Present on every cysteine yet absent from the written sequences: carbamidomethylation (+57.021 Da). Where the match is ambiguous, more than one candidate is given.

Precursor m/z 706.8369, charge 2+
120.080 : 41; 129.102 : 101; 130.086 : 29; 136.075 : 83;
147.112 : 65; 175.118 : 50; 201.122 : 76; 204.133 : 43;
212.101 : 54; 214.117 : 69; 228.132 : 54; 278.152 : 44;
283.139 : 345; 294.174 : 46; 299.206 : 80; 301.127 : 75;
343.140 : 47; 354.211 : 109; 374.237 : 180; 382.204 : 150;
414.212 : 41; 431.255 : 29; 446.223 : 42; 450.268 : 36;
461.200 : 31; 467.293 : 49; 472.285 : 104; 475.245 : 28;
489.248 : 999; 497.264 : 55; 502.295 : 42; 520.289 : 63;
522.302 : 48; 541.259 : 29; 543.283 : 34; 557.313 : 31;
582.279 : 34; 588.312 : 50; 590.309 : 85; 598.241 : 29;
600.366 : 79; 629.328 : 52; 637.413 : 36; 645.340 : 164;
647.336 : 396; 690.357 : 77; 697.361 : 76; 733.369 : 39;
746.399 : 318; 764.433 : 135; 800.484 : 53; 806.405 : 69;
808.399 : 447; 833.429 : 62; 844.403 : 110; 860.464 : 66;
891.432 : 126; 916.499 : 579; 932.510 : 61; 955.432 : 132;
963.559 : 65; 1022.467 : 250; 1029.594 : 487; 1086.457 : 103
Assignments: 147.11 y1 +K, 278.15 y2 +M, 489.25 y4 +PN, 588.31 y5 +V, 645.34 y6 +G, 808.40 y7 +Y, 955.43 y8 +M[Oxidation], 1086.46 y9 +M, 214.12 b3 +VGG, 130.09 y1-NH3, 891.43 y8-CH4SO, 1022.47 y9-CH4SO, 129.10 a2, 228.13 int(GGL), 343.14 int(PNM), 136.08 immonium Y
Top candidate: VGGLMM[Oxidation]YGVPNMK (high, 98%)
Modified residues: oxidation on M6
Elemental formula: C61H101N15O17S3
Monoisotopic mass: 1411.6662 Da
Neutral mass: 1411.659 Da

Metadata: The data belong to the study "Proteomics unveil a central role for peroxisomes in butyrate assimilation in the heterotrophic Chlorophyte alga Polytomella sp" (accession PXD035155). The sample derives from Polytomella sp. SAG 198.80. The sample: strain: SAG 198.80; material: cells; medium: HAP medium with acetate (1 gC/L); time: exponential growth phase. The enzyme used for digestion was trypsin. Instrument for these spectra: Q Exactive HF.